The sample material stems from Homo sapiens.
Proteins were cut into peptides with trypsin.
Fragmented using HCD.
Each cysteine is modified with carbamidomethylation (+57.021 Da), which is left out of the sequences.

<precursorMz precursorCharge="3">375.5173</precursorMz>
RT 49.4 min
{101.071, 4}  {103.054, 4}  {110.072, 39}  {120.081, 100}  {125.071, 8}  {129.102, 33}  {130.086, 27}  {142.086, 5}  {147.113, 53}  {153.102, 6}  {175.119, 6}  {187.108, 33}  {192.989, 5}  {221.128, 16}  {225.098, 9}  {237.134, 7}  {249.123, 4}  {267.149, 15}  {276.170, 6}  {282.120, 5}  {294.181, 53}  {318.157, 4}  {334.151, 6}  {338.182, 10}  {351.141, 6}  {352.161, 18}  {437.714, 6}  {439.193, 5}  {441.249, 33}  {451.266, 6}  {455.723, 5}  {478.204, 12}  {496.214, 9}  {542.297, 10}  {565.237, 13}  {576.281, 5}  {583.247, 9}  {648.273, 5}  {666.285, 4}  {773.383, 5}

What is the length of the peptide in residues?
The peptide has 10 residues.

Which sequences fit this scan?
N(deam)VHSGSTFFK
P(correct): 0.99

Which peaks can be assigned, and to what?
120.081 (imm F), 294.181 (y2), 147.113 (y1), 110.072 (imm H), 441.249 (y3), 187.108 (a2), 129.102 (y1-H2O), 130.086 (y1-NH3), 352.161 (b3), 221.128 (y3²⁺), 565.237 (b6-H2O), 478.204 (b5-H2O), 542.297 (y4), 225.098 (internal HS), 496.214 (b5), 583.247 (b6), 237.134 (internal VH), 334.151 (b3-H2O), 276.170 (y2-H2O), 439.193 (b4), 455.723 (y8²⁺), 773.383 (y7), 282.120 (internal HSG), 666.285 (b7-H2O), 249.123 (internal TF)

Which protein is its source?
Inter-alpha-trypsin inhibitor heavy chain H4 (ITIH4, Q14624), residues 617 to 626.

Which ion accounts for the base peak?
The ion at m/z 120.081 is imm F, corresponding to the immonium ion of phenylalanine.